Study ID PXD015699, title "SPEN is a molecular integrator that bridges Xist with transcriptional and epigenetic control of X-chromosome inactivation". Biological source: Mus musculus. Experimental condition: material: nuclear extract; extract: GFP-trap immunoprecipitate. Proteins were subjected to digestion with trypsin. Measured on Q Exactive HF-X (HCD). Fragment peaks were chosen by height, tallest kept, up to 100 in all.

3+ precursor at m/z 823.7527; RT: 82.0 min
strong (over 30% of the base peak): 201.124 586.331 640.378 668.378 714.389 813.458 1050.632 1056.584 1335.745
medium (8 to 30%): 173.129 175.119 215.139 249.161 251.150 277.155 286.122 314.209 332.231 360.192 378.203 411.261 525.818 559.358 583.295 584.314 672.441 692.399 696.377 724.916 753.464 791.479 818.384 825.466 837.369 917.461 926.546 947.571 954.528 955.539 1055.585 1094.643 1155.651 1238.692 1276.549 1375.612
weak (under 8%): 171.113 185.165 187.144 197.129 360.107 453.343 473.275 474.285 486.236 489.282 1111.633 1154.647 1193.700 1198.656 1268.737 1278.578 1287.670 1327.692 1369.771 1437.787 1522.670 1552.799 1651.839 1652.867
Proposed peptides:
  LHDTFGFVDEDVFFQLGAVKGK (confidence 90%)
Chemical formula: C116H169N27O33 | Calculated mass: 2468.2376 Da | Matched intensity: 16% | Bond coverage: 10 of 21 | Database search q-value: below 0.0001 | Protein: Cell division cycle and apoptosis regulator protein 1 (Ccar1, Q8CH18) | Species: Mus musculus | Neutral mass: 2468.236 Da | Order not shown by the fragments: L1-H2, D3-F7, E10-D11, F14-Q15, G17-V19, K20-K22
Peak assignments:
251.150	b2
332.231	y3
474.285	y9^2
559.358	y6
672.441	y7
818.384	b7
917.461	b8
947.571	y9
1094.643	y10
1193.700	y11
1276.549	b11
1375.612	b12
1437.787	y13
1522.670	b13
1552.799	y14
1651.839	y15
Another precursor seems to contribute: LYTLVTYVPVTTFK (2+), giving b2 277.155, b3 378.203, y6 692.399, y8 954.528, y10 1154.647